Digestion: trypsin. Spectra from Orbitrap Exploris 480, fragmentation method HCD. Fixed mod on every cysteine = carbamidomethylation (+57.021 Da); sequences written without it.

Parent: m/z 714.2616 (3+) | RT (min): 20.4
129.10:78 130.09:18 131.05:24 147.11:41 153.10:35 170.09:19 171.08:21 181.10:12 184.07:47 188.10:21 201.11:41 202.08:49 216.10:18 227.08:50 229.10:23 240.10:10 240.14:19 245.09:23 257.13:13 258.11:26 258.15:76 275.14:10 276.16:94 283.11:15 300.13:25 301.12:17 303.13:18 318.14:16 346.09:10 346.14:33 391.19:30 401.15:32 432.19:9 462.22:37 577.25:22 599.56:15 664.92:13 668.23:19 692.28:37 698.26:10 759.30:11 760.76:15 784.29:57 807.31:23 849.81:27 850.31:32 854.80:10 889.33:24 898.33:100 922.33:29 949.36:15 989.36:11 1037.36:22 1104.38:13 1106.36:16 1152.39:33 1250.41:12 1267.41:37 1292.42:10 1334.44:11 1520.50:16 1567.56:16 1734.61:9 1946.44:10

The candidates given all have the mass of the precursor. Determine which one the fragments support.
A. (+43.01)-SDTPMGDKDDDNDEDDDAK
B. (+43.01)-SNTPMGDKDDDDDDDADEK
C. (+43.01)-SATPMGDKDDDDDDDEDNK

Option B, (+43.01)-SNTPMGDKDDDDDDDADEK. b and y ion matches: 4 for A, 19 for B and 5 for C.

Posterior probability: 90%
Peak annotations: 898.33: y16 2+; 276.16: y2; 129.10: y1-H2O; 258.15: y2-H2O; 784.29: y14 2+; 227.08: b2-H2O; 201.11: internal PM-CO; 147.11: y1; 692.28: y6; 1267.41: y11; 462.22: y4; 1152.39: y10; 346.14: b3; 401.15: internal PMGD; 850.31: y15 2+ isotope; 391.19: y3; 922.33: y8; 849.81: y15 2+; 131.05: b1; 889.33: y16-H2O 2+; 229.10: internal PM; 807.31: y7; 245.09: b2; 577.25: y5; 1037.36: y9; 188.10: internal NT-CO; 216.10: internal NT; 130.09: y1-NH3; 1567.56: y14; 318.14: a3; 346.09: internal DDD; 698.26: y12 2+; 432.19: internal MGDK